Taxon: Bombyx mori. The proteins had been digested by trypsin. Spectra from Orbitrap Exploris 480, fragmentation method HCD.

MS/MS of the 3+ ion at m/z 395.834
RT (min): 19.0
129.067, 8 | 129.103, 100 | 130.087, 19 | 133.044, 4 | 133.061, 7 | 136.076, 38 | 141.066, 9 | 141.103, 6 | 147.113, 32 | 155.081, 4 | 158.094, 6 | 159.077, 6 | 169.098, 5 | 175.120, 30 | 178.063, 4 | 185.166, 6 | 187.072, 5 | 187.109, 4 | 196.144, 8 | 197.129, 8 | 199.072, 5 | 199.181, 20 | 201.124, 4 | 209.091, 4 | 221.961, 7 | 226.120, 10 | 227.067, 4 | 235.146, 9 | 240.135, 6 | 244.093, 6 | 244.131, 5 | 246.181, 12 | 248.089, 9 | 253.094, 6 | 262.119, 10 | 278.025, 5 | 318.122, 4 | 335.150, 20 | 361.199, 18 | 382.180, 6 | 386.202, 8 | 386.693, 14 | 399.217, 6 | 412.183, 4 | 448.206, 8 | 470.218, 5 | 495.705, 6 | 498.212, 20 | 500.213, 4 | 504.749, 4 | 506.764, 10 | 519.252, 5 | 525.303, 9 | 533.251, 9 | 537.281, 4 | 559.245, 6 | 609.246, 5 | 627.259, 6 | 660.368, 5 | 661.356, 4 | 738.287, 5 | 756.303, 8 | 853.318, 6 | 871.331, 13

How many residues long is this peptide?
The peptide is 9 residues long.

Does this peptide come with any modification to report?
Yes, this peptide has carbamidomethylation on C8.

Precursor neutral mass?
1184.480 Da, the result of (m/z minus 1.00728) times 3.

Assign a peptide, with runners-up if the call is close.
ADKDEEYC[+57.0215]R (prob. 99%)

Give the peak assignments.
133.044: imm(C(cam)), 136.076: imm(Y), 158.094: y1-NH3, 159.077: a2, 175.120: y1, 187.072: b2, 318.122: y2-NH3, 335.150: y2, 412.183: b4-H2O, 498.212: y3, 500.213: y7^2+, 559.245: b5, 609.246: y4-H2O, 627.259: y4, 738.287: y5-H2O, 756.303: y5, 853.318: y6-H2O, 871.331: y6

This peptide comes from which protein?
Proteasomal ubiquitin receptor ADRM1 homolog (A0A8R2QSL1), residues 113 to 121; it is shared, with other genes numbering 1.

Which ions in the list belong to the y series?
y1, y2, y3, y4, y5, y6 and y7.